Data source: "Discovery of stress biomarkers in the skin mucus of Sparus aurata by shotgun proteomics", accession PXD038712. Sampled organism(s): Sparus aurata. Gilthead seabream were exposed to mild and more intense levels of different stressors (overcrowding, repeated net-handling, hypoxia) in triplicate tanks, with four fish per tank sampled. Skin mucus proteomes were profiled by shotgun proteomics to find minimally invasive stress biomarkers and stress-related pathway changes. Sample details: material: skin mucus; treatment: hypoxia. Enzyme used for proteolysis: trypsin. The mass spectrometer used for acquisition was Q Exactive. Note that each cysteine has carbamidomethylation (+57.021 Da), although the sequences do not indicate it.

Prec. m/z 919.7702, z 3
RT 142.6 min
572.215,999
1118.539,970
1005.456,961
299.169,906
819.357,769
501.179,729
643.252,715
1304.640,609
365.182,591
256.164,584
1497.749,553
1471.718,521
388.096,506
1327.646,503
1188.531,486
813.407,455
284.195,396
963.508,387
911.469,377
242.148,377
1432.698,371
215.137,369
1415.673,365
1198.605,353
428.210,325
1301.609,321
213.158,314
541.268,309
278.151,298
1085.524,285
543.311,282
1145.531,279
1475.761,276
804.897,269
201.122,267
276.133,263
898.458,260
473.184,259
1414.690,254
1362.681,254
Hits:
#1 GLQFAEDYSNSIQSVLSVYDEHQK, 0.90
Modifications: none; Calculated mass: 2756.2930 Da; Intensity explained: 30%; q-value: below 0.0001; From protein: Pre-mRNA-processing factor 39-like (si:ch211-114c17.1, A0A671WGI9); Position in protein: 632-655; Organism: Sparus aurata
Interpreted peaks:
mz,ion
299.169,b3+
541.268,y4+
819.357,y6+
1005.456,y8+
1118.539,y9+
1304.640,y11+
1414.690,y12-H2O+
1415.673,y12-NH3+
1432.698,y12+
Another precursor seems to contribute: IAAIGLINEALDEGDPTK, 2+, precursor 920.49. Ions: b3+ 256.164, y11+ 1188.531, y12+ 1301.609, y14+ 1471.718